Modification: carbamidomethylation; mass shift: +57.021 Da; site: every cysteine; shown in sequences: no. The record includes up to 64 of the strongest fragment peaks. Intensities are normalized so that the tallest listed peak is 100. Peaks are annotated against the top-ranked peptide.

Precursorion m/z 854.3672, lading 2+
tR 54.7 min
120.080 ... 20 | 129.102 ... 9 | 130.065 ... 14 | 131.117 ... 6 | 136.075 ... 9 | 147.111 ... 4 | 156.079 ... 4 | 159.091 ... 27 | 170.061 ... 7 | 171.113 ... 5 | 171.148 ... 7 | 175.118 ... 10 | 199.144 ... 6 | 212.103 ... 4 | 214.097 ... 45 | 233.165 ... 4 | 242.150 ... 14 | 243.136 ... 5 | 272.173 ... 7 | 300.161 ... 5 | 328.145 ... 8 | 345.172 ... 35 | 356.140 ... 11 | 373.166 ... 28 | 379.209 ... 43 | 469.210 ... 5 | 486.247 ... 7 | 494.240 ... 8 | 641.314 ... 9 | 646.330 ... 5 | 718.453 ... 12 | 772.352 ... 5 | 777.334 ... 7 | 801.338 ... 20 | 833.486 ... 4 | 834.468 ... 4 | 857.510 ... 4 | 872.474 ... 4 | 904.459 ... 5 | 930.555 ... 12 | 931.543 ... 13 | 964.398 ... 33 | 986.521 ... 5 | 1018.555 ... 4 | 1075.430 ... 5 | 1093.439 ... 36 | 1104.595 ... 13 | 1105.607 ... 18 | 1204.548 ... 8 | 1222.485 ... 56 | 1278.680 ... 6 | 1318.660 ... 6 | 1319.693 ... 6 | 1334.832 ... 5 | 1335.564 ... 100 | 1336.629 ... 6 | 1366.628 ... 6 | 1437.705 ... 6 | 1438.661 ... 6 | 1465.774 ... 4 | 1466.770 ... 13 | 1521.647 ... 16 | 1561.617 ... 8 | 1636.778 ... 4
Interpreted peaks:
175.118: y1 +R
379.209: y3 +GF
494.240: y4 +D
801.338: y6 +CF
964.398: y7 +Y
1093.439: y8 +E
1222.485: y9 +E
1335.564: y10 +L
1521.647: y11 +W
373.166: b2 +WW
486.247: b3 +L
1075.430: y8-H2O
345.172: a2
243.136: int(LE)
120.080: imm(F)
136.075: imm(Y)
159.091: imm(W)
ID: WWLEEYCFDGFR - 0.99
PTMs: only the fixed ones | Matched intensity: 55% | Backbone bonds with an ion: 9 of 11 | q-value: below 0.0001 | Precursor neutral mass: 1706.720 Da

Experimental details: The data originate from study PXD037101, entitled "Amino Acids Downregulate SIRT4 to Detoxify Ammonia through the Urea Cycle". The sample derives from Mus musculus. Recorded for this sample: material: liver; extract: carbamyl-lysine peptide immunoenrichment. Protease for the digest: trypsin. Acquired on Orbitrap Fusion Lumos with HCD.